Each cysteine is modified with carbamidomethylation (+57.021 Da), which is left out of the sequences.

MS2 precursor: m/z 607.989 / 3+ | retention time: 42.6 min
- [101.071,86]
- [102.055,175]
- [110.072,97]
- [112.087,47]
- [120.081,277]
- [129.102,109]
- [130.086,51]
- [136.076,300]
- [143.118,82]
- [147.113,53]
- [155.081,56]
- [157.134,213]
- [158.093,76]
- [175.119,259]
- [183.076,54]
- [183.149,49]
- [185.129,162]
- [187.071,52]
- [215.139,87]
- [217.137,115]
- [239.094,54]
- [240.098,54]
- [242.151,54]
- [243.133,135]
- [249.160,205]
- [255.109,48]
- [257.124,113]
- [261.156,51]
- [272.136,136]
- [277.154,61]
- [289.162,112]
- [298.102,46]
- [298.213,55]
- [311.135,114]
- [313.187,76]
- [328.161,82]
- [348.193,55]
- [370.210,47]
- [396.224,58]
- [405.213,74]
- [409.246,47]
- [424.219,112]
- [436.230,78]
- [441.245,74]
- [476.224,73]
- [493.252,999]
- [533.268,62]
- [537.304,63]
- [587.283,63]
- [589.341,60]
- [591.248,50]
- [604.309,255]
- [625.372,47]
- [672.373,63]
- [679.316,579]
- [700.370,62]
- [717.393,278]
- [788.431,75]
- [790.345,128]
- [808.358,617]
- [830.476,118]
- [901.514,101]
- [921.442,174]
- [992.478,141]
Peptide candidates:
1. YIQQALLAIEADGFNR (prob. 0.99)
Modified residues: none
Explained intensity: 81%
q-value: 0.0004
Precursor neutral mass: 1820.945 Da
Order not shown by the fragments: Y1-I2, A11-D12
Identified fragments: 175.119 = y_1, 289.162 = y_2, 436.230 = y_3, 493.252 = y_4, 679.316 = y_6, 808.358 = y_7, 921.442 = y_8, 992.478 = y_9, 277.154 = b_2, 405.213 = b_3, 533.268 = b_4, 604.309 = b_5, 717.393 = b_6, 830.476 = b_7, 901.514 = b_8, 158.093 = y_1-17, 272.136 = y_2-17, 476.224 = y_4-17, 591.248 = y_5-17, 790.345 = y_7-18, 587.283 = b_5-17, 700.370 = b_6-17, 249.160 = a_2, 157.134 = int(AL-28), 185.129 = int(AL), 187.071 = int(AD), 215.139 = int(IE-28), 242.151 = int(IQ), 243.133 = int(IE), 257.124 = int(QQ), 298.213 = int(ALL), 313.187 = int(QAL), 328.161 = int(QQA), 370.210 = int(IQQ), 441.245 = int(IQQA), 101.071 = imm(Q), 102.055 = imm(E), 112.087 = imm(R-17), 120.081 = imm(F), 136.076 = imm(Y)

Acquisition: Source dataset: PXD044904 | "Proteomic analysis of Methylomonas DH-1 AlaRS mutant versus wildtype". The sample was sourced from Methylomonas sp. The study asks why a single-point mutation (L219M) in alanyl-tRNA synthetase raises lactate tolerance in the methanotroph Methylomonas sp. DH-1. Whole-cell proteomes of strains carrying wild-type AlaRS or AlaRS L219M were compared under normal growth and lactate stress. Experimental condition: strain: DH-1; material: cells; medium: nitrate mineral salts medium with 20% methane. Proteolysis was carried out with trypsin. Tandem mass spectra were obtained on Q Exactive Plus by means of HCD fragmentation.